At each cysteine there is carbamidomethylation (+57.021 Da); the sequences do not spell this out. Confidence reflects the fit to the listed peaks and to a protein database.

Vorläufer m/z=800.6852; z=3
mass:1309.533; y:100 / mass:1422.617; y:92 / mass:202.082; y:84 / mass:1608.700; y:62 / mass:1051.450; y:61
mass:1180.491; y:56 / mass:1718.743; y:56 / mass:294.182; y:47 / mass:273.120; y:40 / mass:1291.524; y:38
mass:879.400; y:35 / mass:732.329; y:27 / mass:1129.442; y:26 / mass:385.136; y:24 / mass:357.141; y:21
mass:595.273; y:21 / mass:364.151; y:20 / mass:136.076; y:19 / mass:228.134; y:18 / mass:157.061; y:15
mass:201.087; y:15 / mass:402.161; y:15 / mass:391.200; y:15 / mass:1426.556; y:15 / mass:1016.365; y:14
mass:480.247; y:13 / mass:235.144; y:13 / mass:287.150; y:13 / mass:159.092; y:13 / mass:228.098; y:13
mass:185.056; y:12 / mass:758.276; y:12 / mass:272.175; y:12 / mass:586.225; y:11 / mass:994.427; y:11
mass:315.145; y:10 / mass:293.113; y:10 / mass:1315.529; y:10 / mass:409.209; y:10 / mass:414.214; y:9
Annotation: 294.182 [y2 +FK], 409.209 [y3 +D], 480.247 [y4 +A], 595.273 [y5 +D], 732.329 [y6 +H], 879.400 [y7 +F], 994.427 [y8 +D], 1051.450 [y9 +G], 1180.491 [y10 +E], 1309.533 [y11 +E], 1422.617 [y12 +L], 1608.700 [y13 +W], 202.082 [b2 +SN], 273.120 [b3 +A], 402.161 [b4 +E], 391.200 [y3-H2O], 1291.524 [y11-H2O], 1718.743 [y14-H2O], 185.056 [b2-NH3], 385.136 [b4-NH3], 201.087 [int(AE)], 228.134 [int(VQ)], 287.150 [int(QW-CO)], 293.113 [int(EY)], 315.145 [int(QW)], 364.151 [int(AEY)], 414.214 [int(VQW)], 136.076 [imm. Y], 159.092 [imm. W]
Candidate: SNAEYVQWLEEGDFHDADFK
Match confidence: confident
Precursor error: -0.2 ppm; Intensity explained: 85%; Bonds covered: 15 of 19; Protein's organism: Trichoplusia ni

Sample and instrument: Species listed for the study: Spodoptera frugiperda and Trichoplusia ni. Sample details: strain: High Five; material: cells; extract: tryptic peptides, high pH reversed-phase prefractionated; method: MaxQuant Andromeda peak list, HCD FTMS. Cleavage enzyme: trypsin. These are deconvoluted peaks, so an ion of higher charge, the precursor included, can appear at its 1+ m/z.